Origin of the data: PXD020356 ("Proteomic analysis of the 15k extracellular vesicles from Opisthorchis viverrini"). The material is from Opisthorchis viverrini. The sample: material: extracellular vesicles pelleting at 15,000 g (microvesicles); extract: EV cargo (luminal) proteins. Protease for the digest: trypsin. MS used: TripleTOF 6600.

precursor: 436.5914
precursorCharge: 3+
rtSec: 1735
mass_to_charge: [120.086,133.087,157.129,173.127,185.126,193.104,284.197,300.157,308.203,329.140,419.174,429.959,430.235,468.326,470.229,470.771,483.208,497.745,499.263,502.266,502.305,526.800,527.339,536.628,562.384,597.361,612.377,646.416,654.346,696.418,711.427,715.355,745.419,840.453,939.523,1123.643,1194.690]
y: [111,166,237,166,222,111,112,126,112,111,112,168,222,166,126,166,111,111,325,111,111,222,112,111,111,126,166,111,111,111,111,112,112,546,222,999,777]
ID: LAALVEVLTNHK
ID confidence: 0.99
Mods: none
Chemical formula: C59H102N16O17
Theoretical neutral mass: 1306.7609 Da
Bond coverage: 8 of 11
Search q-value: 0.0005
Precursor neutral mass: 1306.752 Da
Order not shown by the fragments: T9-K12
Peaks accounted for:
185.13	b2
284.20	ALV internal
468.33	b5
499.26	y4
526.80	y9++
597.36	b6
696.42	b7
711.43	y6
840.45	y7
939.52	y8
1123.64	y10
1194.69	y11